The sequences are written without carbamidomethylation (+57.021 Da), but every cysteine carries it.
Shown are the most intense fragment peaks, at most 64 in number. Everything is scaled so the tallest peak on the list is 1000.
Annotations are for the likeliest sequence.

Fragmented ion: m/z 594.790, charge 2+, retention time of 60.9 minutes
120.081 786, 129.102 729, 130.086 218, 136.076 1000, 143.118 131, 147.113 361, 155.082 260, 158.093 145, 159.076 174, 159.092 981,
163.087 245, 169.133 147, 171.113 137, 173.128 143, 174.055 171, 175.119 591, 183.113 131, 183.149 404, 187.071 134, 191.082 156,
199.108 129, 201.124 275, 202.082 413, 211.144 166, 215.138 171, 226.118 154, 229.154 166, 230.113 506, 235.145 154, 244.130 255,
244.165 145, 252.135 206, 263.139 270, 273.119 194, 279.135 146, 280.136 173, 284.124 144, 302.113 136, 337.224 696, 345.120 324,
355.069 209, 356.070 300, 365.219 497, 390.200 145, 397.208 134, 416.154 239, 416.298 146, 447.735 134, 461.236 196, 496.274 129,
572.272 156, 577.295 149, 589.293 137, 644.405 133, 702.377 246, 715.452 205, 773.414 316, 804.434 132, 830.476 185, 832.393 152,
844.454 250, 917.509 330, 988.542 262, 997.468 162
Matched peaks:
y1	147.113
y3	390.200
y4	461.236
y5	589.293
y6	702.377
y7	773.414
y8	844.454
b2	345.120
b3	416.154
y1-18	129.102
y1-17	130.086
y5-17	572.272
immonium W	159.092
Match: (+43.01)-DWAAIQANEK (favoured, 75%)

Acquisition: Species sampled: Sporothrix sp. Proteolysis was carried out with trypsin. Setup: Orbitrap Exploris 480, HCD.